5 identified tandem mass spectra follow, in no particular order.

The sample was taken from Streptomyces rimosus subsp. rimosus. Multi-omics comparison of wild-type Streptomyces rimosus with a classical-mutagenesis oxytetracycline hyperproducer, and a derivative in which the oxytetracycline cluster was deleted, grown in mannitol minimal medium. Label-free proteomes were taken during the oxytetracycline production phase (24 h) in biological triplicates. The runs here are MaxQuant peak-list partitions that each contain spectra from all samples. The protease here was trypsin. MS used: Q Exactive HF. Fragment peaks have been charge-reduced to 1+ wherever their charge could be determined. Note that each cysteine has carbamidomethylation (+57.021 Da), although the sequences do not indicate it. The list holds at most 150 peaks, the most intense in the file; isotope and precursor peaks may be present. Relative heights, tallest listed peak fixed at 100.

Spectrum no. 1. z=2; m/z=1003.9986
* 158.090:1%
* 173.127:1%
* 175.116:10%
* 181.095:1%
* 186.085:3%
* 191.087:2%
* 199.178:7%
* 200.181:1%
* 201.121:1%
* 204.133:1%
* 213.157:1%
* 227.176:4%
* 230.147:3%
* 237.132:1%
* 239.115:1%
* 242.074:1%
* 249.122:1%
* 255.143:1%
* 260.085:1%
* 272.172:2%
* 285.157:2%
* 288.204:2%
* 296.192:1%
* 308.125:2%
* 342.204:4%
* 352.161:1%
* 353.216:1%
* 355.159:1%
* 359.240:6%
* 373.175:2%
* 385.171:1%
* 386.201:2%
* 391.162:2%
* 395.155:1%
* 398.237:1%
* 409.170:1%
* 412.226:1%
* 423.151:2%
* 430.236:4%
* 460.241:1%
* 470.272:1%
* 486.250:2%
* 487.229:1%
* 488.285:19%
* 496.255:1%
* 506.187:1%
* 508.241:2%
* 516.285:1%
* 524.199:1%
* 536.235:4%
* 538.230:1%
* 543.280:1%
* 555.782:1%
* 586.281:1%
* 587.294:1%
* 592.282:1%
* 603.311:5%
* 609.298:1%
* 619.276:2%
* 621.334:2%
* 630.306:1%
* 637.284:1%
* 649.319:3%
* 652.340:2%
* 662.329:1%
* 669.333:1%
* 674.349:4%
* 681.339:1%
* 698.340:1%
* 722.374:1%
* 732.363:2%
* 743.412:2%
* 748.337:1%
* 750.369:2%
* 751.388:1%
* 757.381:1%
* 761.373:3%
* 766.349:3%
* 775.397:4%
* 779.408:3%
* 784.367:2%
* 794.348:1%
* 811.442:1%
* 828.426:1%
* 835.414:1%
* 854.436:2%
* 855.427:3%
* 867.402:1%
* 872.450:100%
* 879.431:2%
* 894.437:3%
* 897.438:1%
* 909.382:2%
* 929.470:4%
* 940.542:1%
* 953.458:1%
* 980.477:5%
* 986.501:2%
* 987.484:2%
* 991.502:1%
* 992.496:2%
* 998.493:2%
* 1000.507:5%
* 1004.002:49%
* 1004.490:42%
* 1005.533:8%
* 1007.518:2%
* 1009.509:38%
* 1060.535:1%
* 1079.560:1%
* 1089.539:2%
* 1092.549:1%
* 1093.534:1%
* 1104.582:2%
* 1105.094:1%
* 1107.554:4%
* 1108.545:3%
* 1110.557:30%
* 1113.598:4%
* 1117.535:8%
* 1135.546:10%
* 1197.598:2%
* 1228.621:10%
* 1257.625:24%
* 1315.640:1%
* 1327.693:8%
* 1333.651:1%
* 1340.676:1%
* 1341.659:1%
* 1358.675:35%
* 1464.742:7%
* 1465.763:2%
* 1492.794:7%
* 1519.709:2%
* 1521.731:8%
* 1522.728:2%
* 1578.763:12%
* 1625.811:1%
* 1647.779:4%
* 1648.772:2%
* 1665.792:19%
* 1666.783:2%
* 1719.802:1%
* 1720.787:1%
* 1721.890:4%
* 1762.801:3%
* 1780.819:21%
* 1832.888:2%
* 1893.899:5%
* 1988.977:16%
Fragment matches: y2 +IR (288.204) | y3 +A (359.240) | y4 +E (488.285) | y5 +D (603.311) | y6 +A (674.349) | y7 +T (775.397) | y8 +P (872.450) | y9 +H (1009.509) | y10 +T (1110.557) | y10²⁺ (555.782) | y11 +F (1257.625) | y12 +T (1358.675) | y13 +Y (1521.731) | y13²⁺ (761.373) | y14 +G (1578.763) | y15 +S (1665.792) | y16 +D (1780.819) | y17 +L (1893.899) | b2 +LL (227.176) | b3 +D (342.204) | b6 +SGY (649.319) | b7 +T (750.369) | b8 +F (897.438) | b9 +T (998.493) | b10 +H (1135.546) | b12 +PT (1333.651) | b14 +AD (1519.709) | b16 +EA (1719.802) | b17 +I (1832.888) | y1-NH3 (158.090) | y4-H2O (470.272) | y5-NH3 (586.281) | y7-H2O (757.381) | y8-H2O (854.436) | y8-NH3 (855.427) | y9-H2O (991.502) | y9-H2O²⁺ (496.255) | y10-H2O (1092.549) | y10-NH3 (1093.534) | y12-NH3 (1341.659) | y15-H2O (1647.779) | y16-H2O (1762.801) | b7-H2O (732.363) | b8-H2O (879.431) | b9-H2O (980.477) | b10-H2O (1117.535) | b12-H2O (1315.640) | a7 (722.374) | a10 (1107.554) | parent²⁺ (1004.002) | internal-TH (239.115) | internal-TF (249.122) | internal-SGY (308.125) | internal-LDSG (373.175) | internal-PTAD (385.171) | internal-SGYT (409.170) | internal-DSGY (423.151) | internal-TFTH (487.229) | y13 M+1 (1522.728) | y15-H2O M+1 (1648.772) | y15 M+1 (1666.783)
Top hit: LLDSGYTFTHPTADEAIR
Reliability: 99%
Other possibilities: none in contention
Calculated mass: 2005.9745 Da
Error: +4.0 ppm
Matched intensity: 66%

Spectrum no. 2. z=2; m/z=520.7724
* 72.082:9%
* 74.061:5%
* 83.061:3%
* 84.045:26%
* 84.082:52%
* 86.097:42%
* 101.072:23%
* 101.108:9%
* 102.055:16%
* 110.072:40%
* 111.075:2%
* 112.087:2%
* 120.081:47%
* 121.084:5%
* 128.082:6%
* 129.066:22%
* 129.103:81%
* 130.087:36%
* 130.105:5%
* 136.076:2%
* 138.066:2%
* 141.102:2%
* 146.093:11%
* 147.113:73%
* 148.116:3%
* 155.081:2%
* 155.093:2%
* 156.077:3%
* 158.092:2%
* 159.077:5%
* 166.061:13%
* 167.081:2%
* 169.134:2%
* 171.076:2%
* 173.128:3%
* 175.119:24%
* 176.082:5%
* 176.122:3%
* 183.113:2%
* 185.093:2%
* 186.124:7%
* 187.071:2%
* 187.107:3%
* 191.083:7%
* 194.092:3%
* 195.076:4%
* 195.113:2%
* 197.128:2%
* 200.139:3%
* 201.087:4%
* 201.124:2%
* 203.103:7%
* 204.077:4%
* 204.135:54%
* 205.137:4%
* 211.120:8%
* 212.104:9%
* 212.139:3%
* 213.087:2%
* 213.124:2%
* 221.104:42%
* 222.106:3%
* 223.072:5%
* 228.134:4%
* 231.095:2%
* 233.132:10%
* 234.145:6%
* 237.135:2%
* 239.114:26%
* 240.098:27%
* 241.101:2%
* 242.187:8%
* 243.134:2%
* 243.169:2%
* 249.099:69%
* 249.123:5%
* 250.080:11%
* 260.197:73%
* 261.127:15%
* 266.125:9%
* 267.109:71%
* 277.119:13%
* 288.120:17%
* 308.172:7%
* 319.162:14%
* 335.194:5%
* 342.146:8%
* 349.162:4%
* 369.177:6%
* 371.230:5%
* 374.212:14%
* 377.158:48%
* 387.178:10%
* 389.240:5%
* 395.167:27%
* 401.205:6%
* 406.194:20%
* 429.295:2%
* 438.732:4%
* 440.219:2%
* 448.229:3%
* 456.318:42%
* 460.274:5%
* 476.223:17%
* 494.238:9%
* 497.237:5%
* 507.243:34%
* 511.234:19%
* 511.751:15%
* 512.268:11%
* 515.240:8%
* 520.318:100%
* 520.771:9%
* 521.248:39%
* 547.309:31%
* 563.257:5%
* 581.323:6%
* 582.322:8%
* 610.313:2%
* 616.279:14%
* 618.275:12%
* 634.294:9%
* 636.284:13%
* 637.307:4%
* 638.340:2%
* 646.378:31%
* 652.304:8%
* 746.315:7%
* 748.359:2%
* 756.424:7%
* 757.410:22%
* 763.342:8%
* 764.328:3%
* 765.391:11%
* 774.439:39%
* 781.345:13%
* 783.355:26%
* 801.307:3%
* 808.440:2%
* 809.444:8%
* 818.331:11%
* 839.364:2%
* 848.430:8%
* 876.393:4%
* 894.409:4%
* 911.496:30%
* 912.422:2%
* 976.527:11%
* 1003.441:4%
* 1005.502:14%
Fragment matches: y1 +K (147.113) | y2 +L (260.197) | y3 +E (389.240) | y4 +A (460.274) | y5 +S (547.309) | y6 +V (646.378) | y7 +Q (774.439) | y8 +H (911.496) | b2 +EH (267.109) | b3 +Q (395.167) | b4 +V (494.238) | b6 +SA (652.304) | b7 +E (781.345) | y1-H2O (129.103) | y1-NH3 (130.087) | y2-H2O (242.187) | y2-NH3 (243.169) | y3-H2O (371.230) | y7-H2O (756.424) | y7-NH3 (757.410) | b2-H2O (249.099) | b3-H2O (377.158) | b4-H2O (476.223) | b5-H2O (563.257) | b6-H2O (634.294) | b7-H2O (763.342) | b7-NH3 (764.328) | a1 (102.055) | a2 (239.114) | parent²⁺ (520.771) | internal-SA (159.077) | internal-VS (187.107) | internal-QV-CO (200.139) | internal-AE (201.087) | internal-QV (228.134) | internal-EL (243.134) | internal-HQ (266.125) | internal-SAE (288.120) | internal-SAEL (401.205) | imm. V (72.082) | imm. E-H2O (84.045) | imm. K-NH3 (84.082) | imm. L/I (86.097) | imm. Q (101.072) | imm. K (101.108) | imm. H (110.072) | imm. H M+1 (111.075) | y1-H2O M+1 (130.105) | y1 M+1 (148.116)
Top hit: EHQVSAELK
Reliability: 99%
Other possibilities: none in contention
Calculated mass: 1039.5298 Da
Error: +0.4 ppm
Matched intensity: 51%

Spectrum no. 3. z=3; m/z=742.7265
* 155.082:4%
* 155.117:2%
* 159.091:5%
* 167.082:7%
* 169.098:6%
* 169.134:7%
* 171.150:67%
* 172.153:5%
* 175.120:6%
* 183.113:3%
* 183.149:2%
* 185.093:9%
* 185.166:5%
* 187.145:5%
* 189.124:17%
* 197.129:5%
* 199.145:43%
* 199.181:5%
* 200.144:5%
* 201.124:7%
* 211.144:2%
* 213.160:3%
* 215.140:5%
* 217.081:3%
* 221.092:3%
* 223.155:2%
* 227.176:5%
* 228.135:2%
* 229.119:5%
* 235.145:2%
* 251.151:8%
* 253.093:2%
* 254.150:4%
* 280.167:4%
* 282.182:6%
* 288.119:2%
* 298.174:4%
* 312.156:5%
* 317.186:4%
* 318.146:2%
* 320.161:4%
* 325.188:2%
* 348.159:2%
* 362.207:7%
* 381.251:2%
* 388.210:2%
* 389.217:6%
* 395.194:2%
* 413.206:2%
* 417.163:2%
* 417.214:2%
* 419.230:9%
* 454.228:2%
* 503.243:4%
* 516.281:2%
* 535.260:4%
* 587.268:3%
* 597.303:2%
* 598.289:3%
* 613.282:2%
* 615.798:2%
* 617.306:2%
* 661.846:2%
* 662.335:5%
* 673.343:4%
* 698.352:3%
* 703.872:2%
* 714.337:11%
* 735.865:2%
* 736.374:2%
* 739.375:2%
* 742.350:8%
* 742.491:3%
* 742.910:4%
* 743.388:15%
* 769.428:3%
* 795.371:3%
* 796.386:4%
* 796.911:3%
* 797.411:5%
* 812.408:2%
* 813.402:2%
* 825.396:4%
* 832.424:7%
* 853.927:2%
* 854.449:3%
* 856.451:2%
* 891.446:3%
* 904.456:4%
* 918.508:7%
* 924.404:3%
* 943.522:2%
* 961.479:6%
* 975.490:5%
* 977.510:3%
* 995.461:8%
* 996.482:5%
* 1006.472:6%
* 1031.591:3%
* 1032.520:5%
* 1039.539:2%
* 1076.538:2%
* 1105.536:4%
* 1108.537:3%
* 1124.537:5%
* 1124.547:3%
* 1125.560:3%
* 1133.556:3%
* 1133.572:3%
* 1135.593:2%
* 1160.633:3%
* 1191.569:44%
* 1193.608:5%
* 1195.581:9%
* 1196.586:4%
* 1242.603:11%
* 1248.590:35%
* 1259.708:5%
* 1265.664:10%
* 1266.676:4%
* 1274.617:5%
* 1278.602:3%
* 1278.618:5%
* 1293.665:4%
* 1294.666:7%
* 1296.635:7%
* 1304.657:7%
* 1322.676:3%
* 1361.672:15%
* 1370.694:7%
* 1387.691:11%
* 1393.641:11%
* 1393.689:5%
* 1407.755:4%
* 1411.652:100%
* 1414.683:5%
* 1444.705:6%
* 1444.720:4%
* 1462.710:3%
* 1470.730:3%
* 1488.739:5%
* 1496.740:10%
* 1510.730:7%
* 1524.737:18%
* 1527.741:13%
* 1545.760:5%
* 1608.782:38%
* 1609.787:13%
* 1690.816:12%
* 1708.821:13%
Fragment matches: y2 +LG (189.124) | b2 +VV (199.145) | b3 +Y (362.207) | b4 +G (419.230) | b5 +P (516.281) | b13 (1322.676) | b13²⁺ (661.846) | b8-H2O (797.411) | b13-H2O (1304.657) | b16-H2O²⁺ (796.386) | a2 (171.150) | a2 M+1 (172.153)
Top hit: VVYGPVAEAHGLEATDLTTLLG
Reliability: 90%
Other possibilities: none in contention
Calculated mass: 2225.1580 Da
Error: -0.1 ppm
Matched intensity: 17%

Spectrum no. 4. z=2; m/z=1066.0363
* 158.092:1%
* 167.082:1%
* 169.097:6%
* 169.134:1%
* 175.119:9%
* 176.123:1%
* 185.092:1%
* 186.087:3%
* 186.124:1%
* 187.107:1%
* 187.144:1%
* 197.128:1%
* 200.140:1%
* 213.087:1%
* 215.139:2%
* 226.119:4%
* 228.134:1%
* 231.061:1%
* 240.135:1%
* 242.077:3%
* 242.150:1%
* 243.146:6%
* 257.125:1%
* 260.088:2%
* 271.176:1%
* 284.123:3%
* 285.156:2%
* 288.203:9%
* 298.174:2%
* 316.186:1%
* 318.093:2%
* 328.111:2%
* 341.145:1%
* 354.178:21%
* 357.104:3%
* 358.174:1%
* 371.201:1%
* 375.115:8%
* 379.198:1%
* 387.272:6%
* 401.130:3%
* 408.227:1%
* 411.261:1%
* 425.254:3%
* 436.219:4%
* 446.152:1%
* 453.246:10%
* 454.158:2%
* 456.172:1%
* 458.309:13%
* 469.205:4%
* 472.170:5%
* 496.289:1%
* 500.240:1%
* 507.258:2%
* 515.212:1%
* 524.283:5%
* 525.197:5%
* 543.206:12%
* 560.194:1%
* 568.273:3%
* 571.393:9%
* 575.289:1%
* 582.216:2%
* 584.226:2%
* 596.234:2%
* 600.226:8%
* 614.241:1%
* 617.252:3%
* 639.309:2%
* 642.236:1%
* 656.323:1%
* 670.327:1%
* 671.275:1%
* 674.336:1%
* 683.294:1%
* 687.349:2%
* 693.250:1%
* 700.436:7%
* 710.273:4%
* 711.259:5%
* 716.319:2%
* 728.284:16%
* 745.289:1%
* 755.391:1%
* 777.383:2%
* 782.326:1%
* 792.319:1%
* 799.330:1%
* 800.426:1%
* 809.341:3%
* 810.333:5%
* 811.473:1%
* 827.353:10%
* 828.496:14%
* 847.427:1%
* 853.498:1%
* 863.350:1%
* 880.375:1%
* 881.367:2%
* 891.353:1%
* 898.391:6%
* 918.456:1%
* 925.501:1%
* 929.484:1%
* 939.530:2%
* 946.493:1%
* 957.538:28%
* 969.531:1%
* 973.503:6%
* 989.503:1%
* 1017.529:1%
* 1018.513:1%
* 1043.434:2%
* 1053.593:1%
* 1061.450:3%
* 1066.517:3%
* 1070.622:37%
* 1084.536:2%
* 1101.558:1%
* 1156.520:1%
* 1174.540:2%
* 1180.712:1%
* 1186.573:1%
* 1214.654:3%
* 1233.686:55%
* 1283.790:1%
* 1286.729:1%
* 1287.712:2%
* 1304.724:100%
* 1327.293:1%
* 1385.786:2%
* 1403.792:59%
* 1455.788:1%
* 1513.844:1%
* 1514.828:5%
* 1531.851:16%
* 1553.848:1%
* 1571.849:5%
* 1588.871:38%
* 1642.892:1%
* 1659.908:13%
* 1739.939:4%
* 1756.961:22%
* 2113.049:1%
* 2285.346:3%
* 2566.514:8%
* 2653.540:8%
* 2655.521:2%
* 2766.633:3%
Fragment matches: y1 +R (175.119) | y2 +L (288.203) | y3 +V (387.272) | y4 +A (458.309) | y5 +I (571.393) | y6 +E (700.436) | y7 +Q (828.496) | y8 +E (957.538) | y9 +L (1070.622) | y10 +Y (1233.686) | y11 +A (1304.724) | y12 +V (1403.792) | y13 +Q (1531.851) | y14 +G (1588.871) | y15 +A (1659.908) | y16 +P (1756.961) | b3 +GSD (260.088) | b4 +D (375.115) | b5 +P (472.170) | b6 +A (543.206) | b7 +G (600.226) | b8 +Q (728.284) | b9 +V (827.353) | b10 +A (898.391) | b11 +Y (1061.450) | b12 +L (1174.540) | y1-NH3 (158.092) | y2-NH3 (271.176) | y7-NH3 (811.473) | y8-H2O (939.530) | y9-NH3 (1053.593) | y12-H2O (1385.786) | y13-H2O (1513.844) | y13-NH3 (1514.828) | y14-NH3 (1571.849) | y15-NH3 (1642.892) | y16-NH3 (1739.939) | b3-H2O (242.077) | b4-H2O (357.104) | b5-H2O (454.158) | b6-H2O (525.197) | b7-H2O (582.216) | b8-H2O (710.273) | b8-NH3 (711.259) | b9-H2O (809.341) | b9-NH3 (810.333) | b10-H2O (880.375) | b10-NH3 (881.367) | b12-H2O (1156.520) | a6 (515.212) | internal-PA (169.097) | internal-DP-CO (185.092) | internal-GQ (186.087) | internal-QV-CO (200.140) | internal-DP (213.087) | internal-PAG (226.119) | internal-QV (228.134) | internal-DD (231.061) | internal-AGQ (257.125) | internal-DPA (284.123) | internal-GQV (285.156) | internal-SDD (318.093) | internal-DPAG (341.145) | internal-PAGQ (354.178) | internal-PAGQV (453.246) | internal-LEQE (500.240) | internal-PAGQVA (524.283) | y1 M+1 (176.123)
Top hit: GSDDPAGQVAYLEQEIAVLR
Reliability: 99%
Other possibilities: none in contention
Calculated mass: 2130.0593 Da
Error: -0.6 ppm
Matched intensity: 82%

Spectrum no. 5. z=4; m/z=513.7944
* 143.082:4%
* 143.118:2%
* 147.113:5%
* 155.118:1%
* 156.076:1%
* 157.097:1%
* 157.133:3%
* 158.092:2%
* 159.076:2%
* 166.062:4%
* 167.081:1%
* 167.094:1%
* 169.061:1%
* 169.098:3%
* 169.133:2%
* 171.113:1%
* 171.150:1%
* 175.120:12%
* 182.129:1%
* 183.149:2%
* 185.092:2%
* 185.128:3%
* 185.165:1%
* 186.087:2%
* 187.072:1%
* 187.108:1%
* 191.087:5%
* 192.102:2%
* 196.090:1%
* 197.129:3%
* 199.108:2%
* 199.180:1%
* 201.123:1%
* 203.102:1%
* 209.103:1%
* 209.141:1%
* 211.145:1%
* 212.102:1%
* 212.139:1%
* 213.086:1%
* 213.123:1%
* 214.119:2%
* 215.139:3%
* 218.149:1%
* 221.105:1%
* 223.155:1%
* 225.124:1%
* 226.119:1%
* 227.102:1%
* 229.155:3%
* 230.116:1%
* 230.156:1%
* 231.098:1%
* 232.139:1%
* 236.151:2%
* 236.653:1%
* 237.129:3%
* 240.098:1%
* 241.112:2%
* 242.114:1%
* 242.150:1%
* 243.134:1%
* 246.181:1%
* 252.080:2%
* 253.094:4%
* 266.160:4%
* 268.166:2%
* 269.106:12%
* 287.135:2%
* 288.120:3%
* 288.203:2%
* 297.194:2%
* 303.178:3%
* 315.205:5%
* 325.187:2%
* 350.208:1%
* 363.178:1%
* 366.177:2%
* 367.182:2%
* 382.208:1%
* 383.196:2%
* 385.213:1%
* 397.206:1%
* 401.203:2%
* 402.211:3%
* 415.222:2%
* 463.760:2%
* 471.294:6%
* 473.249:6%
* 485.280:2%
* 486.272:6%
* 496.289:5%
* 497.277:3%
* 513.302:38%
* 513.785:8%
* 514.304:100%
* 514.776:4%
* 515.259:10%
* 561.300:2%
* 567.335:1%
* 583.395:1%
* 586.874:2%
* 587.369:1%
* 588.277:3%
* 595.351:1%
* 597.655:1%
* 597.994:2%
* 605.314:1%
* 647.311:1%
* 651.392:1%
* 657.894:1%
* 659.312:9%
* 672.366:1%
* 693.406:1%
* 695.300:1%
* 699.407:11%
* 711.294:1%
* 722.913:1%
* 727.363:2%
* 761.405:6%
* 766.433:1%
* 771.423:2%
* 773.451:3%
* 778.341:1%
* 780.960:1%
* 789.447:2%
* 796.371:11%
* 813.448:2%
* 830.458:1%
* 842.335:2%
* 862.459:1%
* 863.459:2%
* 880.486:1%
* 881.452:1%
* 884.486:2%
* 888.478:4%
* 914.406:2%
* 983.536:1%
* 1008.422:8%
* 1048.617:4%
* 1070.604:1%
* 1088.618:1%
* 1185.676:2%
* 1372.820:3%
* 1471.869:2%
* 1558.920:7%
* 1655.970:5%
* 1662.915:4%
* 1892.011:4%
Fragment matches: y1 +K (147.113) | y2 +V (246.181) | y5 +PAG (471.294) | y5²⁺ (236.151) | y11²⁺ (586.874) | y12²⁺ +E (651.392) | y13 +A (1372.820) | y14 +V (1471.869) | y15 +S (1558.920) | y16 +P (1655.970) | y17³⁺ +K (595.351) | b2 +MH (269.106) | b3 +K (397.206) | b3²⁺ (199.108) | b13²⁺ (722.913) | y2-NH3 (229.155) | y8-NH3 (789.447) | a2 (241.112) | y2-NH3 M+1 (230.156) | y5²⁺ M+1 (236.653)
Top hit: MHKPSVAELRPVVHPAGVK
Reliability: 99%
Other possibilities: none in contention
Calculated mass: 2051.1462 Da
Error: +1.1 ppm
Matched intensity: 12%